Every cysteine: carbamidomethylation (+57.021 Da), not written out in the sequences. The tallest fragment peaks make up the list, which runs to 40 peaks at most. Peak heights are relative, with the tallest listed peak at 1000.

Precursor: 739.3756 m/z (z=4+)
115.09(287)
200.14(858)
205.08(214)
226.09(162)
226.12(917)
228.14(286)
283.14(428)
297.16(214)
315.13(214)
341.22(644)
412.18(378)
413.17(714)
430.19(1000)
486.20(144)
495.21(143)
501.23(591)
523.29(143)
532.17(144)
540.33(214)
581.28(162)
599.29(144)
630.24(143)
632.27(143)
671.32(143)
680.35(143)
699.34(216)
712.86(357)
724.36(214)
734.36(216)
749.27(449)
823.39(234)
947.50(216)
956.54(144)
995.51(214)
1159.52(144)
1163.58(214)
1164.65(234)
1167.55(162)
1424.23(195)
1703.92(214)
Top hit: NLLAQPAAGTTEAKPAPAPQADTPAAAPQGE
Estimated confidence: 60%
Alternative assignments: something else, probability 40%
Peak labels:
115.09(287) "n/a"
200.14(858) "a2"
205.08(214) "y2"
226.09(162) "n/a"
226.12(917) "int QP"
228.14(286) "b2"
283.14(428) "n/a"
297.16(214) "int AQP"
315.13(214) "y3-H2O"
341.22(644) "b3"
412.18(378) "y4-H2O"
413.17(714) "y4-NH3"
430.19(1000) "y4"
486.20(144) "n/a"
495.21(143) "n/a"
501.23(591) "y5"
523.29(143) "b5-NH3"
532.17(144) "n/a"
540.33(214) "n/a"
581.28(162) "n/a"
599.29(144) "n/a"
630.24(143) "n/a"
632.27(143) "n/a"
671.32(143) "n/a"
680.35(143) "n/a"
699.34(216) "n/a"
712.86(357) "n/a"
724.36(214) "n/a"
734.36(216) "n/a"
749.27(449) "n/a"
823.39(234) "y9-H2O"
947.50(216) "n/a"
956.54(144) "n/a"
995.51(214) "n/a"
1159.52(144) "n/a"
1163.58(214) "n/a"
1164.65(234) "n/a"
1167.55(162) "n/a"
1424.23(195) "n/a"
1703.92(214) "n/a"

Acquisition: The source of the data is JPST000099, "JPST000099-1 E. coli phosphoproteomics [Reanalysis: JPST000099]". Biological source: Escherichia coli. Experimental condition: extract: phosphopeptide enrichment. The digesting enzyme was trypsin. MS instrument: TripleTOF 5600.